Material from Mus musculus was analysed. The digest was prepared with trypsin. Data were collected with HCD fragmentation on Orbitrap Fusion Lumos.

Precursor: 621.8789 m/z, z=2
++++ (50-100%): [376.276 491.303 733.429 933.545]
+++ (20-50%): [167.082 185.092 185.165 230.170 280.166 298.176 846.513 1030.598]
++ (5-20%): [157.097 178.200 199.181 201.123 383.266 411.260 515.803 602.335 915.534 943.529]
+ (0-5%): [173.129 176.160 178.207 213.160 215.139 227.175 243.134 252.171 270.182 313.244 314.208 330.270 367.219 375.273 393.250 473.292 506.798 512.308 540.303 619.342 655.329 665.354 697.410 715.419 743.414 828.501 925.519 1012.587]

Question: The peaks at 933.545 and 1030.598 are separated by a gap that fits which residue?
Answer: Gap of 97.053 observed, consistent with residue mass 97.053 for proline (P).

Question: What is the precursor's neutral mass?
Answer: Result 1241.743 Da; calc: (m/z − 1.00728) × 2.

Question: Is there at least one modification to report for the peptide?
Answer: Yes. Present: a TMT 6/10/11-plex tag on K9.

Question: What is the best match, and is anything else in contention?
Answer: LVPSLLEDK(+229.16)
Conf.: 99%

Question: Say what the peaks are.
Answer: 157.097: int. PS-CO | 167.082: int. PS-H2O | 173.129: int. SL-CO | 185.092: int. PS | 185.165: a2 | 199.181: int. LL-CO | 201.123: int. SL | 213.160: b2 | 215.139: int. LE-CO | 227.175: int. LL | 230.170: cleaved tag | 243.134: int. LE | 280.166: int. PSL-H2O | 298.176: int. PSL | 314.208: int. SLL | 367.219: y4++ | 376.276: y1 | 411.260: int. PSLL | 473.292: y2-H2O | 491.303: y2 | 506.798: y7-H2O++ | 515.803: y7++ | 540.303: int. PSLLE | 602.335: y3-H2O | 655.329: int. PSLLED | 715.419: y4-H2O | 733.429: y4 | 828.501: y5-H2O | 846.513: y5 | 915.534: y6-H2O | 933.545: y6 | 1012.587: y7-H2O | 1030.598: y7

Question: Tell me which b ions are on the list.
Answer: b2.

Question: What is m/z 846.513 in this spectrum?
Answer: The peak at m/z 846.513 is assigned to y5, which represents the last 5 residues (LLEDK), charge 1+.

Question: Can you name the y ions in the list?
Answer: y1, y2, y4, y5, y6 and y7.

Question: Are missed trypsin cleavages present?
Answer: It has none.